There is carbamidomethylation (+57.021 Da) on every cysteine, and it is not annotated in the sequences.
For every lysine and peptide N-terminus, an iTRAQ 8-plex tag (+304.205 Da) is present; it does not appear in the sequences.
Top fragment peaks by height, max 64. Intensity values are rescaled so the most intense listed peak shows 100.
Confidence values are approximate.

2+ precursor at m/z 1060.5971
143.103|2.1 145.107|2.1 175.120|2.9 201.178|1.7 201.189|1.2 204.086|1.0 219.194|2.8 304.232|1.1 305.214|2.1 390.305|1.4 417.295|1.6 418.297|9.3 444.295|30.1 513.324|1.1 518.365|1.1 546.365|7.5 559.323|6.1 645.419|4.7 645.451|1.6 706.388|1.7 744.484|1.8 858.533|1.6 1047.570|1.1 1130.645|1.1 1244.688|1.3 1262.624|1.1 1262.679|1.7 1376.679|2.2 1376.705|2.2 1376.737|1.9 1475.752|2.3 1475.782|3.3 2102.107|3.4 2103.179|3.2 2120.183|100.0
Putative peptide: IQVVNSQGNAVFN[+0.9840]GVLR
Est. probability: 0.99
Other candidates: none
Modifications: deamidation on N13 | Elemental formula: C86[13C]7H154N27[15N]O28 | Calculated monoisotopic mass: 2119.1693 Da | Cleavages seen: 12 of 16 | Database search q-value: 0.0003 | Precursor neutral mass: 2119.180 Da | Order taken from the database: S6-Q7, A10-V11, G14-L16
Annotated peaks: 175.120 y1, 444.295 y4, 559.323 y5, 706.388 y6, 1047.570 y10, 1262.624 y12, 1376.679 y13, 1475.752 y14, 418.297 b1, 546.365 b2, 645.419 b3, 744.484 b4, 858.533 b5, 1130.645 b8, 1244.688 b9, 390.305 a1, 518.365 a2, 2120.183 p, 305.214 whole tag

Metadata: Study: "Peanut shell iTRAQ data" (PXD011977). The biological source of the sample is Arachis hypogaea. The sample: run type: fraction series; material: shell; extract: high-pH reversed-phase peptide fraction; itraq channels: mixed treatment conditions. Enzymatic digestion was performed using trypsin. Instrument for these spectra: TripleTOF 5600.